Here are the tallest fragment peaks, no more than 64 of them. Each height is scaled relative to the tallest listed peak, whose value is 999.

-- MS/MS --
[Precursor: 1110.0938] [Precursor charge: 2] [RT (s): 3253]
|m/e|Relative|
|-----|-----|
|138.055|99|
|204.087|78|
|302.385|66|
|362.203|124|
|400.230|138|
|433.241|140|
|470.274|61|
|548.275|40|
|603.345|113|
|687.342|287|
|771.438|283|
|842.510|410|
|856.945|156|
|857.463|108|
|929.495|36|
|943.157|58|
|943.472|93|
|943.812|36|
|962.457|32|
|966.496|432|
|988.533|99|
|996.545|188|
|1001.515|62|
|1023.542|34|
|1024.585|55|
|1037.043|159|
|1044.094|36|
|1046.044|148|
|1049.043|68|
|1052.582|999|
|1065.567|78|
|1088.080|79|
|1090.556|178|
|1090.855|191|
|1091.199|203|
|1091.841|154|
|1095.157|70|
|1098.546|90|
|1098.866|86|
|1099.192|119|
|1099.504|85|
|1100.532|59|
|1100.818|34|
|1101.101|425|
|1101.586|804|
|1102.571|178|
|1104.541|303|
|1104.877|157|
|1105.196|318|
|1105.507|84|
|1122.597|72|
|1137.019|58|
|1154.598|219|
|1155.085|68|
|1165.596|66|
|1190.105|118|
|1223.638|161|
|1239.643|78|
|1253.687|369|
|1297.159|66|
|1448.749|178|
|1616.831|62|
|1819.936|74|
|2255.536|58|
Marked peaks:
362.203: y4
400.230: b3
433.241: y5
603.345: y7
771.438: y9
929.495: b19^2
966.496: b9
988.533: y21^2
996.545: y11
1001.515: b21^2
1037.043: b22^2
1052.582: y22^2
1065.567: b10
1101.101: parent-H2O^2
1101.586: parent-NH3^2
1122.597: b11
1223.638: b12
1253.687: y14
1448.749: b14
1616.831: b16
1819.936: y20
Best match: DKRPLSGPDVGTPQPAGLASGAK (confidence 0.99)
Modified residues: none
Theoretical neutral mass: 2218.1706 Da
Organism: Homo sapiens
Neutral mass: 2218.173 Da

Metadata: The biological source of the sample is Homo sapiens. Sample conditions: material: cultured breast cancer cells. For digestion, trypsin was used. The spectra were recorded with HCD fragmentation.